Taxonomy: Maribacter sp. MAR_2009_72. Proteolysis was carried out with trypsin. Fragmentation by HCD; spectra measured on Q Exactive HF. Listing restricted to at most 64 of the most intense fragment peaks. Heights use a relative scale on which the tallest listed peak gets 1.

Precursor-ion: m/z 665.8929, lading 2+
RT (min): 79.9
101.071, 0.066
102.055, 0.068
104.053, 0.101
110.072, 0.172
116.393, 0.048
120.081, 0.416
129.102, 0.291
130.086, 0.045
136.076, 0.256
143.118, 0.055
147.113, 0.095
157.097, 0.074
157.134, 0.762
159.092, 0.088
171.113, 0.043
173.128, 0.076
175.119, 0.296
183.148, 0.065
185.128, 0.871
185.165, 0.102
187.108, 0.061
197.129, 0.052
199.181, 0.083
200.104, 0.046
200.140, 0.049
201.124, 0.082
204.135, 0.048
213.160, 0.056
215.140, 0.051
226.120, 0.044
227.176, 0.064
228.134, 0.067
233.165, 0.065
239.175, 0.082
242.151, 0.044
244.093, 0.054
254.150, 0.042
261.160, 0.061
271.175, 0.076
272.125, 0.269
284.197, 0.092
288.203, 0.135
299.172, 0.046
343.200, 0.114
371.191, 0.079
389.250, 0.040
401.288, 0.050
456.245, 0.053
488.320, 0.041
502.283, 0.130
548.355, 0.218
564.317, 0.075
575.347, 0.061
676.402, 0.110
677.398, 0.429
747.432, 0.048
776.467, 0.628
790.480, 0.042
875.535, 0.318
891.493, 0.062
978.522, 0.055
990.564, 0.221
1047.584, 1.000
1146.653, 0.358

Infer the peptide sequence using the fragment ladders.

The neutral mass is 1329.771 Da for the 2+ precursor at m/z 665.8929.

We read the y series from the C-terminus, starting from water plus a proton (19.018):
y1 175.119: +156.101 = R
y2 288.203: +113.084 = L/I
y3 401.288: +113.085 = L/I
y4 548.355: +147.067 = F
y5 677.398: +129.043 = E
y6 776.467: +99.069 = V
y7 875.535: +99.068 = V
y8 990.564: +115.029 = D
y9 1047.584: +57.020 = G
y10 1146.653: +99.069 = V
From the last y ion up to MH+: 184.13 = a gap consistent with A + L/I

For the b series, read from the N-terminus and start from a proton (1.007):
b2 185.128: +184.121 = a gap consistent with A + L/I
b3 284.197: +99.069 = V
b5 456.245: +172.048 = a gap consistent with D + G

That gives [184.121]VGDVVEFLLR; these steps do not settle the rest. Mass does not tell L from I, so L stands for either.

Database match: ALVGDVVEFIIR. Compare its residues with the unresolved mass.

- AL: calculated 184.121, observed 184.121
Its calculated mass is 1329.766 Da, and the precursor gives 1329.771.

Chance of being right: 99%
Marked peaks: Imm-E = 102.055 | Imm-F = 120.081 | internal VG-CO = 129.102 | internal VG = 157.097 | a2 = 157.134 | y1 = 175.119 | b2 = 185.128 | internal LV-CO = 185.165 | internal II-CO = 199.181 | internal LV = 213.160 | internal II = 227.176 | internal FI-CO = 233.165 | internal FI = 261.160 | y2-NH3 = 271.175 | internal VGD = 272.125 | b3 = 284.197 | y2 = 288.203 | internal VGDV = 371.191 | y3 = 401.288 | b5 = 456.245 | y4 = 548.355 | y5 = 677.398 | y6 = 776.467 | y7 = 875.535 | y8 = 990.564 | y9 = 1047.584 | y10 = 1146.653